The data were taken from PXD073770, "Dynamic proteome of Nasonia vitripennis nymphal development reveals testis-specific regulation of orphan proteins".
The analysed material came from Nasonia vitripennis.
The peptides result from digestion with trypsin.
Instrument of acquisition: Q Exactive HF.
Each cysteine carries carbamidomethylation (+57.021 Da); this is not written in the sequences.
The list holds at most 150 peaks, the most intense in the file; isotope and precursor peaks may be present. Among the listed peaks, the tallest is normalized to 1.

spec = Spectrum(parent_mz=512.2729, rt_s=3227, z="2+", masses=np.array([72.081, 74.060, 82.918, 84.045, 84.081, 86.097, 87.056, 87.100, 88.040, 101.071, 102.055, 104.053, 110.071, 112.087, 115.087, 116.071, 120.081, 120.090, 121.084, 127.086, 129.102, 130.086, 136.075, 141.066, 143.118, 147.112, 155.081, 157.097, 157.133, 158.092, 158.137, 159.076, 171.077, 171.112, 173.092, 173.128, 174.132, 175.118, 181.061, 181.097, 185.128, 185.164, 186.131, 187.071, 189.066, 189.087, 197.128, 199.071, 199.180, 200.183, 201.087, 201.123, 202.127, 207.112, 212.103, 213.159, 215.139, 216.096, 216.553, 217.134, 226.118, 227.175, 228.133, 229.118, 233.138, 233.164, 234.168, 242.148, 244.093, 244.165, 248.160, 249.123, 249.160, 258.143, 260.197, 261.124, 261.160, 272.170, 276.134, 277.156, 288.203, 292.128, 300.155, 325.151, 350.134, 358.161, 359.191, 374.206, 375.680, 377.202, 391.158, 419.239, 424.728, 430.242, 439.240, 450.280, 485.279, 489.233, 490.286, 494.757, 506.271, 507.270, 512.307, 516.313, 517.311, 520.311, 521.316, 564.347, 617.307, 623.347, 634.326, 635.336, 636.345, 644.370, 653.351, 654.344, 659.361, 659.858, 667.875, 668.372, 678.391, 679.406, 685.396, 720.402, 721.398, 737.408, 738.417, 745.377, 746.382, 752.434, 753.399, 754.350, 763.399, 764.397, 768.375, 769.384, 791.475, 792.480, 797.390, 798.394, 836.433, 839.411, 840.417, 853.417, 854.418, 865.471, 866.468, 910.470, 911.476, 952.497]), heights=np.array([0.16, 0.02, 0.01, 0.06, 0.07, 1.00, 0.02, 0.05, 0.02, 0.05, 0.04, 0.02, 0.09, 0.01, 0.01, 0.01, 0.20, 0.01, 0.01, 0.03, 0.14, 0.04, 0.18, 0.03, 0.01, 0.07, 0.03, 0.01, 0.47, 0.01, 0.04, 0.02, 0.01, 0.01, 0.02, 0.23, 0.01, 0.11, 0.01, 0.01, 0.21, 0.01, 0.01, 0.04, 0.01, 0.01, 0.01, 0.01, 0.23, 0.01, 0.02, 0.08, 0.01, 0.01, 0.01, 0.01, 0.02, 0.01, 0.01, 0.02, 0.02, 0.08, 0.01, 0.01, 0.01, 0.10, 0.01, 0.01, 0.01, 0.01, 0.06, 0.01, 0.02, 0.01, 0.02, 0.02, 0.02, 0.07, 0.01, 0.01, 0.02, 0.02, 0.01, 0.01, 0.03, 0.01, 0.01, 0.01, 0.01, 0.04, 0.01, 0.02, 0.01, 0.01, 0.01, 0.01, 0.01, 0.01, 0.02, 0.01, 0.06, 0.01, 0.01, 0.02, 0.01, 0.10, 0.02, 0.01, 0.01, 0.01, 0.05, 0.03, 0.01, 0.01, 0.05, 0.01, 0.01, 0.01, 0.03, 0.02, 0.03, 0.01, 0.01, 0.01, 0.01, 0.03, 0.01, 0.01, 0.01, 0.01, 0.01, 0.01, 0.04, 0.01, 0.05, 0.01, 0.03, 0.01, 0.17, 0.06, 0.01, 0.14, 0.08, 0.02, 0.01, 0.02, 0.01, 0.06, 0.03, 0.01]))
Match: ALADYLETK (confidence 0.99)
PTMs: none; Precursor error: +2.8 ppm; Cleavages seen: 8 of 8; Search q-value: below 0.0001; Organism: Nasonia vitripennis; Measured neutral mass: 1022.531 Da; Order taken from the database: none
Explained peaks:
immonium T 74.060
immonium E-H2O 84.045
immonium K-NH3 84.081
immonium L/I 86.097
immonium L/I M+1 87.100
immonium D 88.040
immonium E 102.055
y1-H2O 129.102
y1-NH3 130.086
immonium Y 136.075
y1 147.112
a2 157.133
a2 M+1 158.137
int. AD-CO 159.076
b2 185.128
b2 M+1 186.131
int. AD 187.071
y2 248.160
int. YL-CO 249.160
int. YL 277.156
int. LAD 300.155
int. ADY 350.134
y3-H2O 359.191
y3 377.202
y4 490.286
y5 653.351
y6 768.375
y6 M+1 769.384
y7 839.411
y7 M+1 840.417
y8 952.497